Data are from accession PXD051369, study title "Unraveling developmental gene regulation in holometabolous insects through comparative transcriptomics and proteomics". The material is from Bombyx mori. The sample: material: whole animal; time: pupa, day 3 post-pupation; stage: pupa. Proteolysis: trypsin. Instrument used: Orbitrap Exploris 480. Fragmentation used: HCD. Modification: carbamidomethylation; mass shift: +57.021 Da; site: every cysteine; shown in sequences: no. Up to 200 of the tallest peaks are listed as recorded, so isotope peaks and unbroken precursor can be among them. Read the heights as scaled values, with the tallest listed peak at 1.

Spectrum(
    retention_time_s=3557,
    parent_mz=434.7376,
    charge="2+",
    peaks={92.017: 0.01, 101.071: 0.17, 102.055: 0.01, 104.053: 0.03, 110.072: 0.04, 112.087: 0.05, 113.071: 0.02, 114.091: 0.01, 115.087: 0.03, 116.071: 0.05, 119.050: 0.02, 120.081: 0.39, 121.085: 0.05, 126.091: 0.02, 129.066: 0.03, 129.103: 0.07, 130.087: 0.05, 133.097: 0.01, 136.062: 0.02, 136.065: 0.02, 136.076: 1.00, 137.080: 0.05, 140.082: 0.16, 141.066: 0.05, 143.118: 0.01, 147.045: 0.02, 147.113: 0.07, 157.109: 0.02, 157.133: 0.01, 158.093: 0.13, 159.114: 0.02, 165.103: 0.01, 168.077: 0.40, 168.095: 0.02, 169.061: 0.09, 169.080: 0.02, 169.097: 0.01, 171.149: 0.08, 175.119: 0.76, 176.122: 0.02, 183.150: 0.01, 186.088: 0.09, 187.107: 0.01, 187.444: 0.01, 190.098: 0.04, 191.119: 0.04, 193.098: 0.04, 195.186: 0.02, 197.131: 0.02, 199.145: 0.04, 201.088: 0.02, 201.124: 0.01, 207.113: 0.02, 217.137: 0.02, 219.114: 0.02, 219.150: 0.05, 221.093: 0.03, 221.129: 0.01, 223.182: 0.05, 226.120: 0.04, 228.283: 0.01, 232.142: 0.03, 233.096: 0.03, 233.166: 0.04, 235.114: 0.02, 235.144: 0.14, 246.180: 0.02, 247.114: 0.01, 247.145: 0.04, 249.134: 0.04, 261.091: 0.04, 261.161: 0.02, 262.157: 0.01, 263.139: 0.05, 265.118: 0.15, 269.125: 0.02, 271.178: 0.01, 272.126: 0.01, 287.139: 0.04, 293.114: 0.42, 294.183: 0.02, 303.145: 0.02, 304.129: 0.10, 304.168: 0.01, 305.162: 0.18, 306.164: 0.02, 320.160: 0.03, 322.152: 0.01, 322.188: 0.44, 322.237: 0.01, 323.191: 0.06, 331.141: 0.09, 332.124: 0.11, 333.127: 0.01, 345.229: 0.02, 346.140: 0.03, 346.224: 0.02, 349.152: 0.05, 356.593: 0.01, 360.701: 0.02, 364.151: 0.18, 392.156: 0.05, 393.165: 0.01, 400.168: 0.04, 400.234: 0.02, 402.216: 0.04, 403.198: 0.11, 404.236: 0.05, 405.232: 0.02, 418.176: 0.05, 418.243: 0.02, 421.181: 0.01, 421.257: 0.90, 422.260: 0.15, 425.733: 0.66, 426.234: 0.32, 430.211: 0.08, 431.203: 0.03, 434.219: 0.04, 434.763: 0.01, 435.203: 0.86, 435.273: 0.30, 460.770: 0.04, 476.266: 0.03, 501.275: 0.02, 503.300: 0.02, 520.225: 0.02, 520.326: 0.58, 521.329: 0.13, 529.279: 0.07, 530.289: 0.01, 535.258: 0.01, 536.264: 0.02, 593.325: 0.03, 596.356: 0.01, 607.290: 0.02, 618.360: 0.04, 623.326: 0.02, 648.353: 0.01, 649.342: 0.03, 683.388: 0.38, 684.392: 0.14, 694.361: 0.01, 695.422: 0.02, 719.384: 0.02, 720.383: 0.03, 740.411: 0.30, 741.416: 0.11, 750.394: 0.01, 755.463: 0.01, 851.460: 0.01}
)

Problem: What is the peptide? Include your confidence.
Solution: QGYVVFR
Assignment confidence: secure, 99%

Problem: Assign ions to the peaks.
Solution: 101.071 is a1, 112.087 is imm. R-NH3, 120.081 is imm. F, 121.085 is imm. F M+1, 136.076 is imm. Y, 137.080 is imm. Y M+1, 157.109 is y1-H2O, 158.093 is a2, 168.077 is b2-H2O, 169.061 is b2-NH3, 169.080 is b2-H2O M+1, 171.149 is internal VV-CO, 175.119 is y1, 176.122 is y1 M+1, 186.088 is b2, 193.098 is internal GY-CO, 199.145 is internal VV, 219.150 is internal VF-CO, 221.093 is internal GY, 235.144 is internal YV-CO, 247.145 is internal VF, 263.139 is internal YV, 305.162 is y2-NH3, 306.164 is y2-NH3 M+1, 320.160 is internal GYV, 322.188 is y2, 323.191 is y2 M+1, 331.141 is b3-H2O, 332.124 is b3-NH3, 333.127 is b3-NH3 M+1, 349.152 is b3, 421.257 is y3, 422.260 is y3 M+1, 425.733 is prec-H2O++, 426.234 is prec-H2O++ M+1, 430.211 is b4-H2O, 503.300 is y4-NH3, 520.326 is y4, 521.329 is y4 M+1, 529.279 is b5-H2O, 683.388 is y5, 684.392 is y5 M+1, 694.361 is b6, 740.411 is y6, 741.416 is y6 M+1